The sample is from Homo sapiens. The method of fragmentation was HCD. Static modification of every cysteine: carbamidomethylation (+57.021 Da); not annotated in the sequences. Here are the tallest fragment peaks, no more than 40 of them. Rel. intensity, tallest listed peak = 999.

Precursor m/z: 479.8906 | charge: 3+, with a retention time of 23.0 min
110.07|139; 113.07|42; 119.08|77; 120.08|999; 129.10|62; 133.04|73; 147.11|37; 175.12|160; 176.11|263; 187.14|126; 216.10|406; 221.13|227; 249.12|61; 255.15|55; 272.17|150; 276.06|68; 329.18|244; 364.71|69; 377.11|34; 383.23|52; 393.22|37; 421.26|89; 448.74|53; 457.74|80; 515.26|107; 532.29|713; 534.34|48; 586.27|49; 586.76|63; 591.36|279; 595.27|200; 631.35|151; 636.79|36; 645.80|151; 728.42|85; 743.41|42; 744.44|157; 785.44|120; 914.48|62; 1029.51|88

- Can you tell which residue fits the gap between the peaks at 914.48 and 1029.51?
  A difference of 115.03 is observed; it matches aspartate (D), residue mass 115.03.

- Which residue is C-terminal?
  The residue is arginine (R).

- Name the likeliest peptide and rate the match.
  FTCDEGHGIFVR, probability 0.99

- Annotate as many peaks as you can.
  110.07 [immonium H], 120.08 [immonium F], 133.04 [immonium C(cam)], 175.12 [y(1)], 221.13 [a(2)], 249.12 [b(2)], 276.06 [internal CD], 364.71 [y(6)^2+], 377.11 [internal TCD], 393.22 [y(7)^2+], 421.26 [y(3)], 448.74 [y(8)-18^2+], 457.74 [y(8)^2+], 515.26 [y(9)^2+], 534.34 [y(4)], 586.27 [y(10)-18^2+], 586.76 [y(10)-17^2+], 591.36 [y(5)], 595.27 [y(10)^2+], 636.79 [y(11)-18^2+], 645.80 [y(11)^2+], 728.42 [y(6)], 785.44 [y(7)], 914.48 [y(8)], 1029.51 [y(9)]